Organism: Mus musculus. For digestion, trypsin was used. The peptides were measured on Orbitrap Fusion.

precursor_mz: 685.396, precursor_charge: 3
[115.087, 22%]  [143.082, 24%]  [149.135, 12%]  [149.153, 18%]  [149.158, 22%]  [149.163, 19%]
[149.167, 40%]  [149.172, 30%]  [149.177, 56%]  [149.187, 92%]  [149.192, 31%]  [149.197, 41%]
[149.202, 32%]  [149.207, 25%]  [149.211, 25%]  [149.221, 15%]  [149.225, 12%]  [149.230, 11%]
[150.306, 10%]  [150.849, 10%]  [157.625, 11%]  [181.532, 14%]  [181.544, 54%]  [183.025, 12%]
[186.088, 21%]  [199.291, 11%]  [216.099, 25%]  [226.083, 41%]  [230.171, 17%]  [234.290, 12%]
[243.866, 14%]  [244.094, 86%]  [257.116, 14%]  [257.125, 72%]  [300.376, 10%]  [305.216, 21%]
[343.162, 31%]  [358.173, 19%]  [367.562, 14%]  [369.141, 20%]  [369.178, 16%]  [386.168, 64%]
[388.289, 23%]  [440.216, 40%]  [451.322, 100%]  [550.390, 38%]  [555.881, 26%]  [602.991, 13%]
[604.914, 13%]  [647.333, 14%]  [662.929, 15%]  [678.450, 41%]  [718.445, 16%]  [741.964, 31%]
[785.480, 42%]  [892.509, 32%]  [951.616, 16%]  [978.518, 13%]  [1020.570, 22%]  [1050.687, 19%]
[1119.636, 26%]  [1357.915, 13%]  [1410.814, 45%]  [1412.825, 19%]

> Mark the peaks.
115.09 (a(2)) | 143.08 (b(2)) | 257.13 (b(3)) | 305.22 (whole tag) | 343.16 (internal NEV) | 358.17 (a(4)) | 369.14 (b(4)-NH3) | 386.17 (b(4)) | 451.32 (y(1)) | 550.39 (y(2)) | 555.88 (y(4)++) | 662.93 (y(6)++) | 678.45 (y(3)) | 718.45 (internal ADVK(+304.21)) | 741.96 (y(8)++) | 785.48 (y(9)++)

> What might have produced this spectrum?
AANEVSSADVK(+304.21)QVK(+304.21)
Reliability: confident, 99%

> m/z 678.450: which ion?
The ion at m/z 678.450 is y(3), corresponding to the last 3 residues (QVK), charge 1+.

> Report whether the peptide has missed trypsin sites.
1, after K11.

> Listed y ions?
y1, y2, y3, y4, y6, y8 and y9.

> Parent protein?
Limbic system-associated membrane protein (Lsamp, Q8BLK3), residues 199 to 212.